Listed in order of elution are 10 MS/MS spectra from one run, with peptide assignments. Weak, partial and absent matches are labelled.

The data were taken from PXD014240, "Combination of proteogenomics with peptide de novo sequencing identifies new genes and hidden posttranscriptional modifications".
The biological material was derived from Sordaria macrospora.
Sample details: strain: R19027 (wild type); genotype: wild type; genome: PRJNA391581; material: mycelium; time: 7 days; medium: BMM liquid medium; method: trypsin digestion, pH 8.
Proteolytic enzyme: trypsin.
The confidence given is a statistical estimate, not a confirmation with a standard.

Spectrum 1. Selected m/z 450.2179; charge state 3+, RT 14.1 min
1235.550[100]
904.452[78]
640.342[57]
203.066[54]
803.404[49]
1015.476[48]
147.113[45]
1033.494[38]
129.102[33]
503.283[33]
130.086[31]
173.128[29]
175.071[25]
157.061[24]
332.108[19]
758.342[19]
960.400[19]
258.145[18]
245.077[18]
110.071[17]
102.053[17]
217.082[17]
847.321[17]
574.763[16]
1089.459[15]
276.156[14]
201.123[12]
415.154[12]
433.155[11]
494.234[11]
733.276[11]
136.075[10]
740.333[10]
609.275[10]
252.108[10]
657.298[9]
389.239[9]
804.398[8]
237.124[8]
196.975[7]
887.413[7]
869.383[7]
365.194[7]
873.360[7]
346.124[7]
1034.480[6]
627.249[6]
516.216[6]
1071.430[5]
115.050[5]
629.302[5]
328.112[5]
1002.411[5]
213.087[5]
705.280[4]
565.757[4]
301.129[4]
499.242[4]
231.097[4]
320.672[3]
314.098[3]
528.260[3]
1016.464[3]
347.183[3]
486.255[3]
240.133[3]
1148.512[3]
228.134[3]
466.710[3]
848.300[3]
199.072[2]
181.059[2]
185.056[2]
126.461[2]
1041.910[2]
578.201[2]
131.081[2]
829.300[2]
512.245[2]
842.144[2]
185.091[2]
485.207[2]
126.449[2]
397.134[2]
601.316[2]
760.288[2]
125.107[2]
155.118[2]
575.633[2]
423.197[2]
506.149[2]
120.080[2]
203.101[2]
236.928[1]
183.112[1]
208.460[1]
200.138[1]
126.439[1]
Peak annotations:
ion	m/z
y1	147.113
y2	276.156
y3	389.239
y4	503.283
y5	640.342
y5++	320.672
y6	803.404
y7	904.452
y8	1033.494
y9	1148.512
y9++	574.763
y10	1235.550
b2	201.123
b8	960.400
y1-H2O	129.102
y1-NH3	130.086
y2-H2O	258.145
y4-NH3	486.255
y8-H2O	1015.476
y8-NH3	1016.464
y9-H2O++	565.757
y10-H2O++	609.275
b2-H2O	183.112
a2	173.128
int. SD-CO	175.071
int. SD-H2O	185.056
int. NL-CO	200.138
int. SD	203.066
int. ET-CO	203.101
int. ET-H2O	213.087
int. DE-CO	217.082
int. NL	228.134
int. ET	231.097
int. DE	245.077
int. HN	252.108
int. YH	301.129
int. SDE-H2O	314.098
int. DET-H2O	328.112
int. SDE	332.108
int. DET	346.124
int. HNL	365.194
int. SDET	433.155
int. HNLE	494.234
int. TYHN	516.216
int. YHNL	528.260
immonium H	110.071
immonium Y	136.075
Rank 1: ISDETYHNLEK [99%]
Modifications: none; Precursor mass error: +0.9 ppm; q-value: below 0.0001; Protein: Probable acetate kinase (SMACR_04303, A0A8S8ZY34); Taxon: Sordaria macrospora; Observed mass: 1347.632 Da; Specificity: one end was not made by the enzyme; Order taken from the database: none

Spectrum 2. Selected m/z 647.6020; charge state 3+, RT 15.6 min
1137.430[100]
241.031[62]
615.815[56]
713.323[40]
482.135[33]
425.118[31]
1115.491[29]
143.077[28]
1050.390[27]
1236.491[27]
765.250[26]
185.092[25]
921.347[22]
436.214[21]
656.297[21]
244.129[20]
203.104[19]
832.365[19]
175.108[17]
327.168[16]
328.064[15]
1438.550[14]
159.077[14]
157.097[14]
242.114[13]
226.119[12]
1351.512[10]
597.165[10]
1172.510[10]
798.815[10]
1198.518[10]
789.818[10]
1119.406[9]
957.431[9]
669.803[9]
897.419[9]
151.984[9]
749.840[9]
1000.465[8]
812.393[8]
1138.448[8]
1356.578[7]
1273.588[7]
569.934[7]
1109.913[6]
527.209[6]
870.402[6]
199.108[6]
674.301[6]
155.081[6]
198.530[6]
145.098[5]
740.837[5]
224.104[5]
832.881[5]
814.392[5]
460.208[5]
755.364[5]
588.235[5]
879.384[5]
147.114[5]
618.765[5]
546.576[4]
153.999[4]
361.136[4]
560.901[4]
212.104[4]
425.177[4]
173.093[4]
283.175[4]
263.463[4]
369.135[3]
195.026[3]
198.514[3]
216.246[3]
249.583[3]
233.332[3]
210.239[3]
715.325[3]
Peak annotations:
ion	m/z
y1	241.031
y2	328.064
y3	425.118
y4	482.135
y5	597.165
y7	765.250
y8	921.347
y9	1050.390
y10	1137.430
y11	1236.491
y11++	618.765
y12	1351.512
y13	1438.550
y15++	798.815
b3	244.129
b13	1273.588
y10-H2O	1119.406
y15-H2O++	789.818
b3-H2O	226.119
b4-H2O	327.168
b16-H2O++	749.840
int. AT-CO	145.098
int. GP	155.081
int. PS-CO	157.097
int. TG	159.077
int. AT	173.093
int. TT-CO	175.108
int. PS	185.092
int. TT	203.104
int. GPS-H2O	224.104
int. GPS	242.114
int. GTSD	361.136
Rank 1: AATTGTSDVSERPADGPSC(cys) [90%]
Modifications: cysteinylation on C19; Precursor mass error: -2.4 ppm; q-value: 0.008; Protein: DSBA-like thioredoxin domain-containing protein (SMACR_03660, A0A8S8ZWD3); Taxon: Sordaria macrospora; Observed mass: 1939.784 Da; Order taken from the database: A1-T3, G5-T6

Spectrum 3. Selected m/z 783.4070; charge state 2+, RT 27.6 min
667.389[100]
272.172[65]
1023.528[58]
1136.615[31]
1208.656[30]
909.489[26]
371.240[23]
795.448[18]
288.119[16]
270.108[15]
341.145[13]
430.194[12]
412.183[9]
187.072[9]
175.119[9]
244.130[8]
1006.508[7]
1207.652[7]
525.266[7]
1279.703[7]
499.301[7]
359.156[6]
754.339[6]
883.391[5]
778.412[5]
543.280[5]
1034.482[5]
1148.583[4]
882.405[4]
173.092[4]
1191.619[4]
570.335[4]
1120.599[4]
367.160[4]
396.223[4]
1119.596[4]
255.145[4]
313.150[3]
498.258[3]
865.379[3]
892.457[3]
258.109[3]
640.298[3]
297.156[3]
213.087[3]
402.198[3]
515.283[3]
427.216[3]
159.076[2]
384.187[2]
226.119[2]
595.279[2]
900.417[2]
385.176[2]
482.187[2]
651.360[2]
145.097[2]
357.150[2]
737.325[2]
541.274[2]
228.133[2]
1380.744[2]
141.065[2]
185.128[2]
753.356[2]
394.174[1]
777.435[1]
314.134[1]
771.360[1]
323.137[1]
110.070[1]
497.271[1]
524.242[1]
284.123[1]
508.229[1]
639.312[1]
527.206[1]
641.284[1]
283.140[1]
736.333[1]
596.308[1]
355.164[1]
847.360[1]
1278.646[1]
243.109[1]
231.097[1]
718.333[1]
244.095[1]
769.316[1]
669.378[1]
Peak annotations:
ion	m/z
y1	175.119
y2	272.172
y3	371.240
y4	499.301
y5	570.335
y6	667.389
y7	795.448
y8	909.489
y9	1023.528
y10	1136.615
y11	1207.652
b2	187.072
b3	288.119
b4	359.156
b5	430.194
b6	543.280
b8	771.360
y2-NH3	255.145
y8-NH3	892.457
y9-NH3	1006.508
y10-NH3	1119.596
b3-H2O	270.108
b4-H2O	341.145
b5-H2O	412.183
b6-H2O	525.266
b7-H2O	639.312
b7-NH3	640.298
b8-H2O	753.356
b8-NH3	754.339
a2	159.076
a5	402.198
a6	515.283
int. TA-CO	145.097
int. TA	173.092
int. AL	185.128
int. ET-H2O	213.087
int. QP	226.119
int. LN	228.133
int. ET	231.097
int. NQ	243.109
int. TAA	244.130
int. QPA	297.156
int. NNQ	357.150
int. PAQV	396.223
y10-NH3 isotope	1120.599
Rank 1: GETAALNNQPAQVPR [99%]
Modifications: none; Precursor mass error: +2.3 ppm; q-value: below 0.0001; Protein: Aquaporin (SMACR_08513, A0A8S8ZNA3); Taxon: Sordaria macrospora; Observed mass: 1564.799 Da; Specificity: one end was not made by the enzyme; Order taken from the database: G1-E2

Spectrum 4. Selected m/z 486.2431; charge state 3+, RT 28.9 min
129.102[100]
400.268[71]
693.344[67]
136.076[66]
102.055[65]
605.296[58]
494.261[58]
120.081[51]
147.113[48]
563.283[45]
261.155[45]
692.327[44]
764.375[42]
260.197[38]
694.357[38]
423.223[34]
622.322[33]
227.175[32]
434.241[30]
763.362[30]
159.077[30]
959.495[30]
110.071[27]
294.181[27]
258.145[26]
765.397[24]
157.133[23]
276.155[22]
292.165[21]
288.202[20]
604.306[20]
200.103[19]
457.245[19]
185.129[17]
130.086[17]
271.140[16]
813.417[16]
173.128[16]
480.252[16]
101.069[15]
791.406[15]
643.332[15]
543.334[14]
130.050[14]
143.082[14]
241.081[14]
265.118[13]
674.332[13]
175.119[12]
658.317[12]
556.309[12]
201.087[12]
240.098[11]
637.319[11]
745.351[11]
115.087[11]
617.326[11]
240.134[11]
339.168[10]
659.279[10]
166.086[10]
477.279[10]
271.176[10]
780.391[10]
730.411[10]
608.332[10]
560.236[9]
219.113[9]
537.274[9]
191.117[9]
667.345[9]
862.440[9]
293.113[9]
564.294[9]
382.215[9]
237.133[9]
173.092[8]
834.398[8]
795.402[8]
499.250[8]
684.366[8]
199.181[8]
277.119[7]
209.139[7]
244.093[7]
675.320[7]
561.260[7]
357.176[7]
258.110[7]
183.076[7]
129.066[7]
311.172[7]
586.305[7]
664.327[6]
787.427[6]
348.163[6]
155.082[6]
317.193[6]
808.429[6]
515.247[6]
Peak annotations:
ion	m/z
y1	147.113
y2	276.155
y3	423.223
y4	494.261
y5	622.322
b3	271.176
b4	434.241
b5	563.283
b6	692.327
b7	763.362
b8	834.398
y1-H2O	129.102
y1-NH3	130.086
y2-H2O	258.145
y5-H2O	604.306
y5-NH3	605.296
b7-H2O	745.351
a6	664.327
int. AAQ	271.140
immonium E	102.055
immonium F	120.081
immonium Y	136.076
Rank 1: KAAYEEAAQAFEK via the M+1 peak [99%]
Modifications: none; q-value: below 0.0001; Protein: TOG domain-containing protein (SMACR_06093, A0A8S8ZKU9); Taxon: Sordaria macrospora; Observed mass: 1455.707 Da (M+1 peak); Order taken from the database: K1-A3

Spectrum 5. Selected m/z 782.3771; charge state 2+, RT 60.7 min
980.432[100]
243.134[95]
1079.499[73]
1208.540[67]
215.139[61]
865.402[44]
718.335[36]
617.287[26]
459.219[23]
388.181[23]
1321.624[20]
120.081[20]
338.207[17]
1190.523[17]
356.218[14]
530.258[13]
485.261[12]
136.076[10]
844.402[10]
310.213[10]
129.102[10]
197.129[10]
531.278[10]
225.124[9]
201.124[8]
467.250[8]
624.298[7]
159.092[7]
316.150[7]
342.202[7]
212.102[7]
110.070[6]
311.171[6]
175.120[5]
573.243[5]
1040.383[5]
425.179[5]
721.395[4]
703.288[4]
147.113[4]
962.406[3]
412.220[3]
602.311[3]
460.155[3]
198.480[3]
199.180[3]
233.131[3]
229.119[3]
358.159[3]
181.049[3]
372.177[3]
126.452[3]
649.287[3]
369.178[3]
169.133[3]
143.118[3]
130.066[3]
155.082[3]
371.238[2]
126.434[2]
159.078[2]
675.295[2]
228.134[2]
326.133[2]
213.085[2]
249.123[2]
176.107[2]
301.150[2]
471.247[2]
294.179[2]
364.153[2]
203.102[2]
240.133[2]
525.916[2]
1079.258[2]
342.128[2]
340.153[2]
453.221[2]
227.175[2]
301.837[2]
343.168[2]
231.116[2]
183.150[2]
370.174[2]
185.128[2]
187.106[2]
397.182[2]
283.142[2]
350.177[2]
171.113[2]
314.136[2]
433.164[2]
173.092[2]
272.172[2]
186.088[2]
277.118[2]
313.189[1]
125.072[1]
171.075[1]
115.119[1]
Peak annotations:
ion	m/z
y1	147.113
y3	301.150
y4	388.181
y5	459.219
y6	530.258
y7	617.287
y8	718.335
y9	865.402
y10	980.432
y11	1079.499
y12	1208.540
y13	1321.624
b2	243.134
b3	356.218
b4	485.261
y1-H2O	129.102
y2-NH3	187.106
y3-H2O	283.142
y4-H2O	370.174
y12-H2O	1190.523
b2-H2O	225.124
b3-H2O	338.207
b4-H2O	467.250
a2	215.139
int. SA	159.078
int. LI-CO	199.180
int. EV-CO	201.124
int. LI	227.175
int. EV	229.119
int. FT	249.123
int. IEV	342.202
int. DFT	364.153
immonium F	120.081
Rank 1: ELIEVDFTSAASD(-h2o)GK [85%]
Modifications: dehydration on D13; Precursor mass error: -4.3 ppm; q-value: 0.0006; Protein: Metallo-beta-lactamase domain-containing protein (SMACR_07719, A0A8S8ZB48); Taxon: Sordaria macrospora; Observed mass: 1562.740 Da; Order taken from the database: E1-L2, D13-G14

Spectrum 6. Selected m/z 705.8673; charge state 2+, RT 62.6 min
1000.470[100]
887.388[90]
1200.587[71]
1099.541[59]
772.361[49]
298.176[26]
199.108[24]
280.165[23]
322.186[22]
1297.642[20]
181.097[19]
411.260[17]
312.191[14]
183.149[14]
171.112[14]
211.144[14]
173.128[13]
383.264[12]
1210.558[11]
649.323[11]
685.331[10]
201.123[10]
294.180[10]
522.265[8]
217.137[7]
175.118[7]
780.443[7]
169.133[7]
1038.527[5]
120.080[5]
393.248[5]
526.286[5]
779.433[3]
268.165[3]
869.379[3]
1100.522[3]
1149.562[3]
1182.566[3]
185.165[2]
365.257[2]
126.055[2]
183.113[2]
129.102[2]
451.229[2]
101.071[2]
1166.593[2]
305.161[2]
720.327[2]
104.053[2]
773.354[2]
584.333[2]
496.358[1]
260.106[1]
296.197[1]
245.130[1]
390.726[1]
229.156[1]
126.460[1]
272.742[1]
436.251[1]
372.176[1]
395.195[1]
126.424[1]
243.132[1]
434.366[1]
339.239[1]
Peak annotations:
ion	m/z
y1	175.118
y2	322.186
y3	451.229
y4	522.265
y5	685.331
y6	772.361
y7	887.388
y8	1000.470
y9	1099.541
y10	1200.587
y11	1297.642
y11++	649.323
b2	211.144
b3	312.191
b4	411.260
y2-NH3	305.161
y7-H2O	869.379
y10-H2O	1182.566
b3-H2O	294.180
b4-H2O	393.248
a2	183.149
a4	383.264
int. PT-CO	171.112
int. TV-CO	173.128
int. PT-H2O	181.097
int. TV-H2O	183.113
int. PT	199.108
int. TV	201.123
int. PTV-H2O	280.165
int. PTV	298.176
int. PTVID	526.286
immonium F	120.080
Rank 1: IPTVIDSYAEFR [99%]
Modifications: none; Precursor mass error: +0.7 ppm; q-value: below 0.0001; Protein: Glycosyl transferase family 1 domain-containing protein (SMACR_05699, A0A8S8ZNX9); Taxon: Sordaria macrospora; Observed mass: 1409.720 Da; Specificity: one end was not made by the enzyme; Order taken from the database: none

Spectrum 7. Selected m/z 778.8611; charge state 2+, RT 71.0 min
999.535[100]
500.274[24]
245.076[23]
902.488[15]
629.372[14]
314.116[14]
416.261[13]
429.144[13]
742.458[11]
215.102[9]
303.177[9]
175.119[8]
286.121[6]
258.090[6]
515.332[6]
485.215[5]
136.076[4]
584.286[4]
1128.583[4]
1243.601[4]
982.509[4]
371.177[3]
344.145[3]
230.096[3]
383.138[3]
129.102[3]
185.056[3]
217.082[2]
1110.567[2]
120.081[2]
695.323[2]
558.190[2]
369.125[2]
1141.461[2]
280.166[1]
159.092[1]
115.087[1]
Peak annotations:
ion	m/z
y1	175.119
y2	303.177
y3	416.261
y4	515.332
y5	629.372
y6	742.458
y7	902.488
y8	999.535
y8++	500.274
y9	1128.583
y10	1243.601
b3	314.116
b4	429.144
b5	558.190
b10	1141.461
y8-NH3	982.509
y9-H2O	1110.567
a3	286.121
int. VD	215.102
int. DE-CO	217.082
int. PC(cam)-CO	230.096
int. DE	245.076
int. PC(cam)	258.090
int. VDE	344.145
int. PC(cam)L	371.177
int. PC(cam)LN	485.215
int. PC(cam)LNV	584.286
Rank 1: C(pyrocam)AVDEPC(cam)LNVIQR [70%]
Observed mass: 1555.708 Da

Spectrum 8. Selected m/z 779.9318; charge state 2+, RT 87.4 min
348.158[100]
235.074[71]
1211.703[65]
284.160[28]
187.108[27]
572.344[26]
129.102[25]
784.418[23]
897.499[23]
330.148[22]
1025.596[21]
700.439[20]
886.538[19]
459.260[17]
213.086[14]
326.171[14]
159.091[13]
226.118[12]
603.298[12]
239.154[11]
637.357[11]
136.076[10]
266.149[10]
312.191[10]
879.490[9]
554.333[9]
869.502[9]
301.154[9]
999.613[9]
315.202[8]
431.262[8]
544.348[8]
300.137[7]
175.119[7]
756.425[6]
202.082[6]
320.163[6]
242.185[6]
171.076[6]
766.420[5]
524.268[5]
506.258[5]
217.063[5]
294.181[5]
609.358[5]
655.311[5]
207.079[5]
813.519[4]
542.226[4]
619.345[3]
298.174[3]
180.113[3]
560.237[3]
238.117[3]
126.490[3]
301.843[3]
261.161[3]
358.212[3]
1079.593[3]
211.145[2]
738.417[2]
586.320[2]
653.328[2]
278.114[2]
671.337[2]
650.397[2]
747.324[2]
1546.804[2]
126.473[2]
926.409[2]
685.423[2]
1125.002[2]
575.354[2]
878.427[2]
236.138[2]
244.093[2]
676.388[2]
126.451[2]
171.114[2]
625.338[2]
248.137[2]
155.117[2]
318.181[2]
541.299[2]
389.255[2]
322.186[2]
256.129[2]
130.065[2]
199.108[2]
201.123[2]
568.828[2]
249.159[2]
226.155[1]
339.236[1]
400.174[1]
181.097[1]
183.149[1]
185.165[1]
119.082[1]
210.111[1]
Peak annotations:
ion	m/z
y2	187.108
y3	315.202
y5	575.354
y8	886.538
y9	999.613
y11	1211.703
b2	235.074
b3	348.158
b5	560.237
y3-NH3	298.174
b2-CH4SO	171.076
b2-H2O	217.063
b3-CH4SO	284.160
b3-H2O	330.148
b5-H2O	542.226
b6-H2O	655.311
a2	207.079
a3	320.163
int. PT-CO	171.114
int. PT-H2O	181.097
int. IP-CO	183.149
int. PT	199.108
int. SI	201.123
int. IP	211.145
int. PD	213.086
int. KP	226.155
int. LK	242.185
int. LF	261.161
int. IPT-H2O	294.181
int. IPT	312.191
int. IPD	326.171
int. LKP	339.236
int. FLK	389.255
int. PTLF	459.260
int. PDIPT	524.268
int. PTLFL	572.344
int. PDIPTL	637.357
int. PTLFLK	700.439
Rank 1: M(ox)SIPDIPTLFLKPA [99%]
Modifications: oxidation on M1; Precursor mass error: +0.9 ppm; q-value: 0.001; Protein: Fumarylacetoacetase-like C-terminal domain-containing protein (SMACR_01852, A0A8S9A0D3); Taxon: Sordaria macrospora; Observed mass: 1557.849 Da; Specificity: one end was not made by the enzyme; Order taken from the database: M1-S2, P4-D5, P7-L9, F10-L11, P13-A14

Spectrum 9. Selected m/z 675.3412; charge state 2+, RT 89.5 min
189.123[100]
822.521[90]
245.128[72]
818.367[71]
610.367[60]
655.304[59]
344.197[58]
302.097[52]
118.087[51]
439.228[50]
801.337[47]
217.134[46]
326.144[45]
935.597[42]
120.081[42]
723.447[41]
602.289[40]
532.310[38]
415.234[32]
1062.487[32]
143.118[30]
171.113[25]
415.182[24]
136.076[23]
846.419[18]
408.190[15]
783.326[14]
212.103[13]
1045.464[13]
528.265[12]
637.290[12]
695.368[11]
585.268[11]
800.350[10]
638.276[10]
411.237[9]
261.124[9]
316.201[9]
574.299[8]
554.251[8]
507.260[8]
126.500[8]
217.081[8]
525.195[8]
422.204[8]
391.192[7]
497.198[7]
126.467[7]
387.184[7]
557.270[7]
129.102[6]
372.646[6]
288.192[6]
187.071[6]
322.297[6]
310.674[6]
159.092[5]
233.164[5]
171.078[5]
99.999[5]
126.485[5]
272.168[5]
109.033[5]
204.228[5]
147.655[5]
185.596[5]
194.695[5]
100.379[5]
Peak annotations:
ion	m/z
y1	118.087
y2	189.123
y3	288.192
y5	532.310
y6	695.368
b2	217.081
b6	655.304
b7	818.367
b9	1062.487
y2-H2O	171.113
b5-NH3	525.195
b6-H2O	637.290
b6-NH3	638.276
b7-H2O	800.350
b7-NH3	801.337
b9-NH3	1045.464
int. PNN	326.144
int. PFV	344.197
int. YPF	408.190
int. PFVA	415.234
int. PNNL	439.228
int. YPFV	507.260
int. PNNLY	602.289
immonium F	120.081
immonium Y	136.076
Rank 1: TDPNNLYPFVAV [99%]
Modifications: none; Precursor mass error: +1.1 ppm; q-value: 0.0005; Protein: WSC domain-containing protein (SMACR_04850, A0A8S8ZXU5); Taxon: Sordaria macrospora; Observed mass: 1348.668 Da; Specificity: one end was not made by the enzyme; Order taken from the database: T1-D2, P3-L6, P8-F9

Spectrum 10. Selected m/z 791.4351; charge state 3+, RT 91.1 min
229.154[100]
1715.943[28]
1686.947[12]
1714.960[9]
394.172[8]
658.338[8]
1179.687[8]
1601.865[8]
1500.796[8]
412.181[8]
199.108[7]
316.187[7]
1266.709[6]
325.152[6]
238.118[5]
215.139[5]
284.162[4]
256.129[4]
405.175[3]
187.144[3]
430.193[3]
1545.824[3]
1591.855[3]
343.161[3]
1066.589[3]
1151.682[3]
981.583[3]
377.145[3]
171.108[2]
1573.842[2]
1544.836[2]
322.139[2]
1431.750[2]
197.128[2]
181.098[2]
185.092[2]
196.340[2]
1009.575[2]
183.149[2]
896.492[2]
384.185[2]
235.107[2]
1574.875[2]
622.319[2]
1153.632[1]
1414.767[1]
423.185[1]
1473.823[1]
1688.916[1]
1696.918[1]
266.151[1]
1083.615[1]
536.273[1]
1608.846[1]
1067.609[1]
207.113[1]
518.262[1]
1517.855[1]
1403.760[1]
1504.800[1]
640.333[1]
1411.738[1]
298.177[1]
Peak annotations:
ion	m/z
y2	229.154
y3	316.187
y7	658.338
b2	215.139
b5	536.273
b13	1431.750
b14	1544.836
b15	1601.865
b16	1714.960
y3-H2O	298.177
y7-H2O	640.333
y13-H2O	1266.709
b2-H2O	197.128
b3-H2O	284.162
b5-H2O	518.262
b16-H2O	1696.918
a2	187.144
a13	1403.760
a16	1686.947
int. PT-H2O	181.098
int. SP	185.092
int. PT	199.108
int. SF-CO	207.113
int. SF	235.107
int. PTG-H2O	238.118
int. PTG	256.129
int. SFS	322.139
int. PTGS	343.161
int. TSFS	423.185
int. PTGSS	430.193
Rank 1: ITSFSPTPTRPFVLGLPTGSSPL [90%]
Modifications: none; Precursor mass error: +2.0 ppm; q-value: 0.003; Protein: glucosamine-6-phosphate deaminase (SMACR_03835, A0A8S8ZHP8); Taxon: Sordaria macrospora; Observed mass: 2371.283 Da; Specificity: one end was not made by the enzyme; Order taken from the database: I1-T2, S3-S5, P6-V13, P17-S20, P22-L23